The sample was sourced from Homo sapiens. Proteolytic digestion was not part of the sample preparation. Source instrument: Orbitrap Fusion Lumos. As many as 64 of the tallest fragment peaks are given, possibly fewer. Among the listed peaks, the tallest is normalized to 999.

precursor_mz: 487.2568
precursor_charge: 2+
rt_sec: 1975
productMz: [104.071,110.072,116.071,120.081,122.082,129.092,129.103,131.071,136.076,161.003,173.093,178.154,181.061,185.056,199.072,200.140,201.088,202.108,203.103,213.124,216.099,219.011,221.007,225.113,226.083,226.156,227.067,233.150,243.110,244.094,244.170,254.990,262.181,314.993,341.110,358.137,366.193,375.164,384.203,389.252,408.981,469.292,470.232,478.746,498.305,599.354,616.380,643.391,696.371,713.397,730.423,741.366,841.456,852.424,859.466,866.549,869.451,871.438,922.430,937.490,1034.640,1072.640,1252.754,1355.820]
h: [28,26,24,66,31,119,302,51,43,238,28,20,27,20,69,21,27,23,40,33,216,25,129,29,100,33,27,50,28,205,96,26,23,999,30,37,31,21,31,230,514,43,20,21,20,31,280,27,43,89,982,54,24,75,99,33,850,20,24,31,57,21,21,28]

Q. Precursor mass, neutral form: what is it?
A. It comes to 972.499 Da, via (m/z − 1.00728) × 2.

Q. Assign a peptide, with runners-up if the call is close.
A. NENQVRTL (secure, 99%)

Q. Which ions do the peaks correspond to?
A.
730.423 y6
616.380 y5
389.252 y3
216.099 a2
244.094 b2
226.083 b2-H2O
859.466 y7
713.397 y6-NH3
741.366 b6
233.150 y2
358.137 b3
599.354 y5-NH3
341.110 b3-NH3
227.067 b2-NH3
841.456 y7-H2O
478.746 p-NH3²⁺